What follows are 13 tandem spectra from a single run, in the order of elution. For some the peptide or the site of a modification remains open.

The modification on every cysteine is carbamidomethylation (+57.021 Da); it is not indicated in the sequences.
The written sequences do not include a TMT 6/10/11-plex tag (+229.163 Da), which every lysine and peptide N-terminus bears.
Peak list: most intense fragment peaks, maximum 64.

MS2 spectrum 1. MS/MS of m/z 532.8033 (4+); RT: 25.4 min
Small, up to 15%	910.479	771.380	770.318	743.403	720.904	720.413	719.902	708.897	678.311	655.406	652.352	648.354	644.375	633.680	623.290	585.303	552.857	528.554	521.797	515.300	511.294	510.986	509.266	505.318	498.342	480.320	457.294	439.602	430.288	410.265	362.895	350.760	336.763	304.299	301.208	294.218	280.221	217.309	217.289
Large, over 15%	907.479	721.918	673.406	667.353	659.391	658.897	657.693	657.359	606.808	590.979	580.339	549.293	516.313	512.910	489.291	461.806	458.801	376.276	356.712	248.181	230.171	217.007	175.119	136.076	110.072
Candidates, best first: no peptide assigned
Neutral mass: 2127.184 Da

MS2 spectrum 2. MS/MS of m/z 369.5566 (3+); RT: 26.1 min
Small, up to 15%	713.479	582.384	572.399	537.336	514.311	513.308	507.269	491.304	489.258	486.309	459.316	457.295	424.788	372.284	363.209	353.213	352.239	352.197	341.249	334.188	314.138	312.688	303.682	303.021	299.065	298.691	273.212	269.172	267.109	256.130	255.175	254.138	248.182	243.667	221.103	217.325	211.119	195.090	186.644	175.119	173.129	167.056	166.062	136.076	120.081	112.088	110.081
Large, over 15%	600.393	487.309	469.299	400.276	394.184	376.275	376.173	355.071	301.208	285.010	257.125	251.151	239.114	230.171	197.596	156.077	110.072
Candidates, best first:
1. AVSLLHTH	near certain
Formula: C47[13C]4H84N13[15N]O13; Theoretical neutral mass: 1105.6447 Da; Mass error: +3.0 ppm; Bond coverage: 7 of 7; Neutral mass: 1105.648 Da
Ions assigned:
b3+ 487.309
immonium H 110.072
b2+ 400.276
y2-H2O+ 239.114
y2+ 257.125
b1+ 301.208
y1+ 156.077
b4+ 600.393
intact tag 230.171
b3-H2O+ 469.299
y3+ 394.184
y3-H2O+ 376.173
internal LH 251.151
y3++ 197.596
y4+ 507.269
a4+ 572.399
internal LHT 352.197
b4-H2O+ 582.384
a2+ 372.284
a1+ 273.212
a3+ 459.316
y4++ 254.138
b5+ 713.479
y4-H2O+ 489.258
internal LHT-H2O 334.188

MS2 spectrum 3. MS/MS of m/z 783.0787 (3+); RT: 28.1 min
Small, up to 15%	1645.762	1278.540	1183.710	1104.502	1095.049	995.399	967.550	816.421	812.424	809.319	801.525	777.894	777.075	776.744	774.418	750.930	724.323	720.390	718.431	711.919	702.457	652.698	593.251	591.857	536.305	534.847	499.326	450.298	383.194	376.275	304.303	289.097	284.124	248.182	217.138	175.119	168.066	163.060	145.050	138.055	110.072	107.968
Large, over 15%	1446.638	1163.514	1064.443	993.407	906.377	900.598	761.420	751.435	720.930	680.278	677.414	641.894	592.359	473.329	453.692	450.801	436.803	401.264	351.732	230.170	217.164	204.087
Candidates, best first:
1. KDVVPADVASPESGSCNR via the M+1 peak	near certain
Formula: C92[13C]8H166N26[15N]2O34S; Theoretical neutral mass: 2345.2051 Da; Bond coverage: 13 of 17; Neutral mass: 2346.214 Da (M+1 peak)
Ions assigned:
b7++ 592.359
b4++ 450.801
y8+ 906.377
b2++ 351.732
b9++ 677.414
y9+ 993.407
b8++ 641.894
y14+ 1446.638
b4+ 900.598
b3++ 401.264
y10+ 1064.443
b10++ 720.930
y6+ 680.278
y8++ 453.692
intact tag 230.170
y11+ 1163.514
internal PAD 284.124
p-NH3+++ 777.075
b3+ 801.525
b6++ 534.847
b5++ 499.326
b10-H2O++ 711.919
b2+ 702.457
internal VPAD 383.194
b7+ 1183.710
y12+ 1278.540
y7+ 809.319
p-H2O+++ 776.744
y1+ 175.119
y5+ 593.251

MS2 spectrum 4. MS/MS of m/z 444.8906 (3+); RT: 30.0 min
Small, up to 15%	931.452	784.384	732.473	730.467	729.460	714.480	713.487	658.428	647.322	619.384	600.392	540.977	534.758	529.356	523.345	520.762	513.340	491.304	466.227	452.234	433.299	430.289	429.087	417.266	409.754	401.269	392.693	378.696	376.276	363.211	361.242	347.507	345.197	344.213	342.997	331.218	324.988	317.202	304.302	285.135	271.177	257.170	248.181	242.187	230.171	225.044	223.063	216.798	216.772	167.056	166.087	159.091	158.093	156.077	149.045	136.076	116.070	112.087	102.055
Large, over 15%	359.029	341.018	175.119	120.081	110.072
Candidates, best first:
1. DTSNHFHVF	likely
Neutral mass: 1331.650 Da
Ions assigned:
immonium H 110.072
immonium F 120.081
intact tag 230.171
b5++ 392.693
y1+ 166.087
b4+ 647.322
b5+ 784.384
b6+ 931.452
b1+ 345.197
b7++ 534.758
b6++ 466.227
a1+ 317.202

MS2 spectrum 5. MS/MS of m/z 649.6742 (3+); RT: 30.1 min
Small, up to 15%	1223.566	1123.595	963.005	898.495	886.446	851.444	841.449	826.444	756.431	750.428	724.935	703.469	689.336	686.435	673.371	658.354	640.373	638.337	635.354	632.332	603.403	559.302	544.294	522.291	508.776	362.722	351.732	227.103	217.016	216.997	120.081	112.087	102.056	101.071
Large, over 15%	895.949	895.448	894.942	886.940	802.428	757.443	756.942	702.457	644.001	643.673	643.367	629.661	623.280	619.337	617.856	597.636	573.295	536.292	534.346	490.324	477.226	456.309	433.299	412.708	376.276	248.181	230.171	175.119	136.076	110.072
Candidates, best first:
1. KDYEEIGPSICR, carrying a sodium ion in place of a proton (+21.982 Da) at an undetermined site	very likely
Neutral mass: 1946.001 Da
Ions assigned:
y10++ 623.280
p-NH3+++ 644.001
intact tag 230.171
y1+ 175.119
b2+ 702.457
p-H2O+++ 643.673
b5++ 573.295
b11++ 886.940
immonium Y 136.076
y7+ 802.428
y8++ 477.226
y6+ 689.336
b2++ 351.732
b7++ 658.354
immonium R-NH3 112.087
immonium E 102.056

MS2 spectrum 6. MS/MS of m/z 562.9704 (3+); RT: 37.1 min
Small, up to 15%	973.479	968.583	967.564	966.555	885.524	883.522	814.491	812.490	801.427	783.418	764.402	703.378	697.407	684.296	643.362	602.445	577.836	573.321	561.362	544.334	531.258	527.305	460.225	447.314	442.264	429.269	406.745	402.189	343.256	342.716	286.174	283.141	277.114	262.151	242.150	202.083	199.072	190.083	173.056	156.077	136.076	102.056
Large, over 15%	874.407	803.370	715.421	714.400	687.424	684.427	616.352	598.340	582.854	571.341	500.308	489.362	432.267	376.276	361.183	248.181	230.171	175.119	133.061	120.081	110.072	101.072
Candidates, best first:
1. AQAALQAVNSVQSGN	near certain
Formula: C67[13C]4H120N21[15N]O25; Theoretical neutral mass: 1685.8900 Da; Mass error: -0.3 ppm; Bond coverage: 9 of 14; Neutral mass: 1685.889 Da
Ions assigned:
intact tag 230.171
b4+ 571.341
y1+ 133.061
b5+ 684.427
b3+ 500.308
immonium Q 101.072
b7+ 883.522
y2-NH3+ 173.056
b6+ 812.490
y3+ 277.114
y2+ 190.083
b2+ 429.269

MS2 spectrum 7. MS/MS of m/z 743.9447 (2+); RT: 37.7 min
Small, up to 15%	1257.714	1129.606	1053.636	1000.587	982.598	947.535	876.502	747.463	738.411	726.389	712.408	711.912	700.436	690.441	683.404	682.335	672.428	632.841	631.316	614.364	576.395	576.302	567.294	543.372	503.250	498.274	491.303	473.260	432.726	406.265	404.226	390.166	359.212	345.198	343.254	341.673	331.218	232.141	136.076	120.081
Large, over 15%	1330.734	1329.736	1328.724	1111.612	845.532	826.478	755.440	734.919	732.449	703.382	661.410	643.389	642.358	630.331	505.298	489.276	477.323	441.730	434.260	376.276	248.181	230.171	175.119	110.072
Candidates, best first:
1. GFAHLAGLDK	near certain
Formula: C63[13C]8H113N15[15N]2O17; Theoretical neutral mass: 1485.8709 Da; Mass error: +2.6 ppm; Bond coverage: 7 of 9; Neutral mass: 1485.875 Da
Ions assigned:
y1+ 376.276
intact tag 230.171
y5+ 732.449
b4+ 642.358
immonium H 110.072
b3+ 505.298
b5+ 755.440
b9+ 1111.612
y4+ 661.410
y6+ 845.532
b2+ 434.260
b6+ 826.478
y7+ 982.598
y2+ 491.303
a4+ 614.364
immonium F 120.081
y8+ 1053.636
a2+ 406.265

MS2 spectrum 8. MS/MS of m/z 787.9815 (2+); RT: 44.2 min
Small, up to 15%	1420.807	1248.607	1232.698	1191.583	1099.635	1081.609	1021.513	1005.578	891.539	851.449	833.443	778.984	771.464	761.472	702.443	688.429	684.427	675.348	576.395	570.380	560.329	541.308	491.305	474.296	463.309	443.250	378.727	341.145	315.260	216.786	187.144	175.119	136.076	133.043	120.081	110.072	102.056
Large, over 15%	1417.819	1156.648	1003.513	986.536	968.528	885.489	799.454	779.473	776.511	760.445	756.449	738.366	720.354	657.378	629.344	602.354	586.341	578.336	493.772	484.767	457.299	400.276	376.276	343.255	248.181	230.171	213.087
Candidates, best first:
1. LNLNN(deam)TVLSK	near certain
Formula: C64[13C]8H125N15[15N]2O21; Theoretical neutral mass: 1573.9445 Da; Mass error: +2.5 ppm; Bond coverage: 8 of 9; Neutral mass: 1573.948 Da
Ions assigned:
intact tag 230.171
y1+ 376.276
y5+ 776.511
b5+ 799.454
p-NH3++ 779.473
b1+ 343.255
b2+ 457.299
b4+ 684.427
y2+ 463.309
y6+ 891.539
p-H2O++ 778.984
y3+ 576.395
a5+ 771.464
y9+ 1232.698
b3+ 570.380
y7+ 1005.578
a1+ 315.260

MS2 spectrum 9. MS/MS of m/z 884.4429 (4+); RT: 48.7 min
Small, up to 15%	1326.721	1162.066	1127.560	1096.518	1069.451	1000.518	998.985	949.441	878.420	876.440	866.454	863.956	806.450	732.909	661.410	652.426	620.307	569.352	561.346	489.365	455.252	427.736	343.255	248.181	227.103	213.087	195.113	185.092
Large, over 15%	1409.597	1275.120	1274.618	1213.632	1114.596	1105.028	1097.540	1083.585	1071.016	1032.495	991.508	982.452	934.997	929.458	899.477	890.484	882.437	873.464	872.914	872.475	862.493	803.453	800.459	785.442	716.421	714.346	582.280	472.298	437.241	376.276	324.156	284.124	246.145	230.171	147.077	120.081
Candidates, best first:
1. IEPFSSPPELPDVMKPQDSGGSANEQAVQ with a sodium ion in place of a proton (+21.982 Da); the site is not settled	very likely
Neutral mass: 3533.742 Da
Ions assigned:
b6+ 890.484
y19++ 1105.028
b6-H2O+ 872.475
internal PPE 324.156
y1+ 147.077
b2+ 472.298
b5+ 803.453
intact tag 230.171
y22++ isotope 1275.120
internal PDVMK 800.459
immonium F 120.081
internal PPEL 437.241
b9+ 1213.632
y14+ 1409.597
y2+ 246.145
b5-H2O+ 785.442
b4+ 716.421
a6+ 862.493
y22++ 1274.618
y17++ 998.985
b3+ 569.352
y11+ 1069.451
b10+ 1326.721
internal PD 213.087
internal EP 227.103
y19-NH3++ 1096.518
internal PP 195.113
y16++ 949.441
internal SP 185.092
b1+ 343.255

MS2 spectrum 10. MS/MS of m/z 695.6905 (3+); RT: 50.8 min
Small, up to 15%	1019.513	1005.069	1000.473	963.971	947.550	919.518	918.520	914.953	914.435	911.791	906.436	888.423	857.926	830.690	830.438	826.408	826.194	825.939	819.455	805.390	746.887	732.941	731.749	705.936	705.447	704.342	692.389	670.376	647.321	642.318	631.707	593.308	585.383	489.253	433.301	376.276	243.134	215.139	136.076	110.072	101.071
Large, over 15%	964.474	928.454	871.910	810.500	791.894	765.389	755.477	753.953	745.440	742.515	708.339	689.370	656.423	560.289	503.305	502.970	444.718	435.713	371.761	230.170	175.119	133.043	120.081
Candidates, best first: no peptide assigned
Neutral mass: 2084.050 Da

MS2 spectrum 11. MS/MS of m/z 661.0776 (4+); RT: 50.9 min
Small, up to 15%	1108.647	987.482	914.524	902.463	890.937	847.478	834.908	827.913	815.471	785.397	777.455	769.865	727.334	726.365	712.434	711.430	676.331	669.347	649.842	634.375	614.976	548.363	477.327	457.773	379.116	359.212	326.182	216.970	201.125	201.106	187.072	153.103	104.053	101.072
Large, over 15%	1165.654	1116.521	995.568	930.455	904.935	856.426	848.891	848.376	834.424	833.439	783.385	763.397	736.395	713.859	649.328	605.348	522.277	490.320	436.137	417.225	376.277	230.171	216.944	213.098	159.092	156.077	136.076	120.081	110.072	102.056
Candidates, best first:
1. EYFGGFGEVESIELPMDNK and a sodium ion in place of a proton (+21.982 Da), position not fixed by the fragments	very likely
Neutral mass: 2640.281 Da
Ions assigned:
immonium F 120.081
b5+ 783.385
y1+ 376.277
y3+ 605.348
y2+ 490.320
intact tag 230.171
y5++ 417.225
y5+ 833.439
y10++ 713.859
immonium Y 136.076
y11++ 763.397
y4+ 736.395
b8+ 1116.521
immonium E 102.056
b6+ 930.455
b2+ 522.277
y13++ 856.426
b7+ 987.482
internal GE 187.072
b4+ 726.365
a6+ 902.463
b1+ 359.212
b3+ 669.347
internal SI 201.125
immonium M 104.053
y12++ 827.913

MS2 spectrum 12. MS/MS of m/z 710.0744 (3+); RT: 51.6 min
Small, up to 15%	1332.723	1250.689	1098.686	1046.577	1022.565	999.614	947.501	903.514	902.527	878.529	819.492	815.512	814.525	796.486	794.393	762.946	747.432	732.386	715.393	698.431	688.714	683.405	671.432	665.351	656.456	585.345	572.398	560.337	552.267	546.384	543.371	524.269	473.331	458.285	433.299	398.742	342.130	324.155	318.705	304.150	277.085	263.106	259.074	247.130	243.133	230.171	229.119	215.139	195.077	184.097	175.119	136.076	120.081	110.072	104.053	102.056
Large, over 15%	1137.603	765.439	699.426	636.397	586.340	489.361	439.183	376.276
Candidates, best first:
1. N(deam)LQIPPEDLIEM(ox)LK	near certain
Formula: C90[13C]8H164N18[15N]2O29S; Theoretical neutral mass: 2127.1903 Da; Mass error: +5.2 ppm; Bond coverage: 11 of 13; Neutral mass: 2127.201 Da
Ions assigned:
b4+ 699.426
internal PPED 439.183
y1+ 376.276
b3+ 586.340
y4+ 765.439
y2+ 489.361
b8+ 1137.603
y3+ 636.397
internal PPEDL 552.267
y3-CH4SO+ 572.398
intact tag 230.171
b9+ 1250.689
a4+ 671.432
y10++ 715.393
internal PPEDLI 665.351
y5+ 878.529
internal PPE 324.155
y5-CH4SO+ 814.525
internal EM(ox)-H2O 259.074
immonium E 102.056
internal IE 243.133
internal PED 342.130
immonium M 104.053
y4-H2O+ 747.432
b5+ 796.486
y3++ 318.705
internal IE-CO 215.139
b7+ 1022.565
internal DL 229.119
internal EM(ox) 277.085
b2+ 458.285
y9+ 1332.723

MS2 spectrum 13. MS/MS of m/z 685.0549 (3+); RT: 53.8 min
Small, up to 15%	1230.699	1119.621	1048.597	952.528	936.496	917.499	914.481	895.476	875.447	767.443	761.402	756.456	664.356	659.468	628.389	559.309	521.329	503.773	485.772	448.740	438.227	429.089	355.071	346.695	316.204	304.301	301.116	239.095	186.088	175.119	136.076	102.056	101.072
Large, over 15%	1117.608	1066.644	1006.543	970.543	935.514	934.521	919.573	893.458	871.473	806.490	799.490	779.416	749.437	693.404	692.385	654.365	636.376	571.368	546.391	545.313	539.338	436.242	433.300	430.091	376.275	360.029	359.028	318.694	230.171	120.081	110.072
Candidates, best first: unassigned
Neutral mass: 2052.143 Da

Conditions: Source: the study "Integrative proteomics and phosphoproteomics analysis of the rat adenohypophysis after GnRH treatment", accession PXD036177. Species: Rattus norvegicus. Sample details: material: adenohypophysis; multiplexed conditions: negative control and GnRH (gonadorelin) treated. Protease for the digest: trypsin. Instrument and fragmentation method: Q Exactive HF, HCD.